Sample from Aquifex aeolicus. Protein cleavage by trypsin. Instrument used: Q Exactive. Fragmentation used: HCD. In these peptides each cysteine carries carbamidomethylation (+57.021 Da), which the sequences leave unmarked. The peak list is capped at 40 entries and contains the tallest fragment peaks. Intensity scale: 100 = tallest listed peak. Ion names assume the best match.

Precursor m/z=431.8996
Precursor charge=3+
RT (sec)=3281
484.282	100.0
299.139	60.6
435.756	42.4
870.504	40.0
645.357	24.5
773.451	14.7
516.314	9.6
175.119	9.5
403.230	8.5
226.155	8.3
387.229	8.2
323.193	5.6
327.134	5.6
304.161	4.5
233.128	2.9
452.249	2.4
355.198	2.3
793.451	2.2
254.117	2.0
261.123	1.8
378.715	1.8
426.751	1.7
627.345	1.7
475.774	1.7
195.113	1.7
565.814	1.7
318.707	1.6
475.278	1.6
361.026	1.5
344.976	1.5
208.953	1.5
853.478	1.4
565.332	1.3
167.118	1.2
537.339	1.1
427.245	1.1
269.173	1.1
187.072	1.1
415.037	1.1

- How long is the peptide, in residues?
  The peptide has 10 residues.

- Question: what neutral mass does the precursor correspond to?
  Computed: 1292.677 Da. Method: (m/z − 1.00728) × 3.

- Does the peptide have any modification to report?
  No reportable modification.

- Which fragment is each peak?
  167.118: int. PP-CO; 175.119: y1; 195.113: int. PP; 226.155: int. PK; 233.128: int. YP-CO; 261.123: int. YP; 299.139: a2; 304.161: y2; 323.193: y8(3+); 327.134: b2; 355.198: int. PKE; 378.715: y6-NH3(2+); 387.229: y6(2+); 403.230: y3; 426.751: y7-H2O(2+); 427.245: y7-NH3(2+); 435.756: y7(2+); 452.249: int. PPKE; 475.278: y8-H2O(2+); 475.774: y8-NH3(2+); 484.282: y8(2+); 516.314: y4; 565.332: int. PPKEI; 565.814: y9(2+); 627.345: y5-H2O; 645.357: y5; 773.451: y6; 853.478: y7-NH3; 870.504: y7

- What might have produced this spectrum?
  YYPPKEIVER (0.99)